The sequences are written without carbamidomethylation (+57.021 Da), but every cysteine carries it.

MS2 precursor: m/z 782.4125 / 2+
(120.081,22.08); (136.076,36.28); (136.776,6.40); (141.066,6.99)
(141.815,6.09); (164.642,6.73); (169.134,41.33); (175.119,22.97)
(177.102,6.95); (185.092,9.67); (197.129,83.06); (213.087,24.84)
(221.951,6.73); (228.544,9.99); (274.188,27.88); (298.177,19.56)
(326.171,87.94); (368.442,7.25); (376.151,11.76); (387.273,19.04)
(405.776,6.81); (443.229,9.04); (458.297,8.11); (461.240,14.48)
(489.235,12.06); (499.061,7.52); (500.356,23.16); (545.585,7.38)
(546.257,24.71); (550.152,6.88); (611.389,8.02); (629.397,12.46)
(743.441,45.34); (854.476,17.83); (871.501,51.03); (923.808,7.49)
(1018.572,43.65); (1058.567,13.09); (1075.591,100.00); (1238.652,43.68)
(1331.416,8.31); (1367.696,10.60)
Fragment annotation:
120.081	Imm-F
136.076	Imm-Y
169.134	a2
175.119	y1
197.129	b2
274.188	y2
298.177	a3
326.171	b3
387.273	y3
461.240	a4
489.235	b4
500.356	y4
546.257	b5
611.389	y5-H2O
629.397	y5
743.441	y6
854.476	y7-NH3
871.501	y7
1018.572	y8
1058.567	y9-NH3
1075.591	y9
1238.652	y10
1367.696	y11
Peptide: (+26.02)-LGEYGFQNELIVR - probable
Modifications: an acetaldehyde adduct on the N-terminus | Theoretical neutral mass: 1562.8093 Da | Error: +0.7 ppm | Explained intensity: 83% | Cleavages seen: 11 of 12 | Residues the ladder does not order: L1-G2

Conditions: The protease here was trypsin. The instrument was Q Exactive.